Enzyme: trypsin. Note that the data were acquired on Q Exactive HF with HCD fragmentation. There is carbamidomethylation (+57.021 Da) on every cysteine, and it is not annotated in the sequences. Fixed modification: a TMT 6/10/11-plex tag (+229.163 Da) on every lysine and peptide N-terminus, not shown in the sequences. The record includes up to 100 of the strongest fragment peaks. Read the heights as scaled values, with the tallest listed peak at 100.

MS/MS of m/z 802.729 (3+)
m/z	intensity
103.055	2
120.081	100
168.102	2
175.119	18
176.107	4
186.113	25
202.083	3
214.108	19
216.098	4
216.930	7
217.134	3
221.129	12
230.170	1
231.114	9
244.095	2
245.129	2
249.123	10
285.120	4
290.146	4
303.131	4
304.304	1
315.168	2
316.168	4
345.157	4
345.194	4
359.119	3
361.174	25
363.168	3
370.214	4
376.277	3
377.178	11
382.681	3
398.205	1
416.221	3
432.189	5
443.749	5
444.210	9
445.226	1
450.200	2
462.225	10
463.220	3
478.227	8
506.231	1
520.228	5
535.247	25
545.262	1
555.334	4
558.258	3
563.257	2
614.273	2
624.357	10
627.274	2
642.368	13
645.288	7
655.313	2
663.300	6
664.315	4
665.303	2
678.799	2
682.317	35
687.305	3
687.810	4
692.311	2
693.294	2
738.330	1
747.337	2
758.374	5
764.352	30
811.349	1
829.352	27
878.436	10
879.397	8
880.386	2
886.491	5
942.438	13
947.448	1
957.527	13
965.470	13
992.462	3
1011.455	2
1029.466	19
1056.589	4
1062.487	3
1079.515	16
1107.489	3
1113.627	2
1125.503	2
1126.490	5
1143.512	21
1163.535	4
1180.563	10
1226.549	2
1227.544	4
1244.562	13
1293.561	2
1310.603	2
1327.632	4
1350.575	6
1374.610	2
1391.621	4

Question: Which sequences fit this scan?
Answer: DPLSPFAVGGEDLDPFGCQR 99%

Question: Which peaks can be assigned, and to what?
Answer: 120.081 Imm-F, 175.119 y1, 230.170 whole tag, 244.095 internal-GGE, 316.168 internal-PFA, 345.194 b1, 359.119 internal-GGED, 382.681 y6^2, 520.228 y4, 555.334 b3, 624.357 b4-H2O, 642.368 b4, 764.352 y6, 886.491 b6, 957.527 b7, 992.462 y8, 1056.589 b8, 1107.489 y9, 1113.627 b9, 1293.561 y11, 1350.575 y12

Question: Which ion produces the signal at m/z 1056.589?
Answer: Ion b8 is the peak at m/z 1056.589: the first 8 residues (DPLSPFAV), charge 1+.

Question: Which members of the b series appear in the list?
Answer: b1, b3, b4, b6, b7, b8 and b9.

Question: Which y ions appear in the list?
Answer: y1, y4, y6, y8, y9, y11 and y12.

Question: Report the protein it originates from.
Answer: Proteasome inhibitor PI31 subunit (Psmf1, Q5XIU5), residues 186 to 205.